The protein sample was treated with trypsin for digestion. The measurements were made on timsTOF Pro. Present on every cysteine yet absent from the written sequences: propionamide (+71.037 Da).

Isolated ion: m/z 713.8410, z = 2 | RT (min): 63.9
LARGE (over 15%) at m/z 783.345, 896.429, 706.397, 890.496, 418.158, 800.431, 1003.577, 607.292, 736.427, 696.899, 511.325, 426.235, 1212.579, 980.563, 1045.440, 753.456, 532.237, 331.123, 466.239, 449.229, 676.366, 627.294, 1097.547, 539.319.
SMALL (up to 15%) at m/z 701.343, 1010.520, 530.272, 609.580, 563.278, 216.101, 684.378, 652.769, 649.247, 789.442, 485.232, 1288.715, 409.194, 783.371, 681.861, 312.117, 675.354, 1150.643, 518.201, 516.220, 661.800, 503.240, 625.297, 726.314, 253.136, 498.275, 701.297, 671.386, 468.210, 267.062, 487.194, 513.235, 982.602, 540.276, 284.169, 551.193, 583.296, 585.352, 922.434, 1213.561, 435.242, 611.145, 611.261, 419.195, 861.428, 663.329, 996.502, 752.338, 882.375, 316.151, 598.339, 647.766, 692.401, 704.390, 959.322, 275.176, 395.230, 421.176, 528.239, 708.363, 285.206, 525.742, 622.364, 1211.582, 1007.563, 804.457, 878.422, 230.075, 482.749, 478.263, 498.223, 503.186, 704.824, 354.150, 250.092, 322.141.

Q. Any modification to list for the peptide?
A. None.

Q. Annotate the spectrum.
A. 466.239 -> y4 | 726.314 -> y6 | 783.345 -> y7 | 896.429 -> y8 | 1211.582 -> y11 | 216.101 -> b2 | 331.123 -> b3 | 418.158 -> b4 | 701.343 -> b7 | 878.422 -> y8-H2O | 661.800 -> y12-NH3++ | 513.235 -> b5-H2O | 627.294 -> b6-NH3 | 704.824 -> precursor-H2O++ | 316.151 -> internal DSL

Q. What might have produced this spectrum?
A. SQDSLLGMEFSGR
Assignment confidence: 99%